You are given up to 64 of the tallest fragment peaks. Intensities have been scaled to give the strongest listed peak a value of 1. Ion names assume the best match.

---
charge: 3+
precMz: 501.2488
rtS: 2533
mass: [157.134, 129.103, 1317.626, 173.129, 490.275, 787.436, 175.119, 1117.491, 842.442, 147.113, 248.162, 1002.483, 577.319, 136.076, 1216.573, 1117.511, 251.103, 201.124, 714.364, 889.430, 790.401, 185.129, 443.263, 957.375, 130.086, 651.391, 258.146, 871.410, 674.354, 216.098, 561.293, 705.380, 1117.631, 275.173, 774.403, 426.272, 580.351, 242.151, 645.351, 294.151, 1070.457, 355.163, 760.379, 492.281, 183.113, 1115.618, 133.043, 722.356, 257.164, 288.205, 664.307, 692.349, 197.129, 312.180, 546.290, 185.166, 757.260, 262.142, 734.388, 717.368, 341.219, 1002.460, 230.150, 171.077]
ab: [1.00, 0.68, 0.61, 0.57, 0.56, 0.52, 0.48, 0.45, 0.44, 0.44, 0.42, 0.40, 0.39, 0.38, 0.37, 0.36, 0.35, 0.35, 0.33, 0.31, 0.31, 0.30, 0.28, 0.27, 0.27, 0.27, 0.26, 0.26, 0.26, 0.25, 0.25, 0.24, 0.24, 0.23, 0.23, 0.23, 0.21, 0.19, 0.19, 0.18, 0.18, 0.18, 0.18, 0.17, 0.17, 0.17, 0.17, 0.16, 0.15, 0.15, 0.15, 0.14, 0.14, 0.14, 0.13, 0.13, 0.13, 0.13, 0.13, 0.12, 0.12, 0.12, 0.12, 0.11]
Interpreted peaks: 147.113 = y1, 248.162 = y2, 577.319 = y5, 705.380 = y6, 842.442 = y7, 1002.460 = y8, 1117.491 = y9, 1216.573 = y10, 1317.626 = y11, 185.129 = b2, 129.103 = y1-H2O, 130.086 = y1-NH3, 230.150 = y2-H2O, 157.134 = a2, 133.043 = imm C(cam)
Sequence: ALTVDC(+57.02)HQSEITK
Confidence in the match: 0.99
Modifications: carbamidomethylation on C6 | Molecular formula: C62H104N18O23S | Explained intensity: 34% | Backbone bonds with an ion: 9 of 12 | Neutral mass: 1500.725 Da | Residues the ladder does not order: A1-L2, S9-I11

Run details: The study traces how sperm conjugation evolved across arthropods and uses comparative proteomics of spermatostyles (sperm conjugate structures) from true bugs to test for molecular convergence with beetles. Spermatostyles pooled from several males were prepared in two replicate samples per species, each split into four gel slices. Experimental condition: organism: Cuerna striata; material: spermatostyles (pooled from several males); extract: SDS-PAGE gel slice, in-gel tryptic digest; fraction: gel slice 2. Enzyme used for proteolysis: trypsin. Instrument | Orbitrap Fusion Lumos.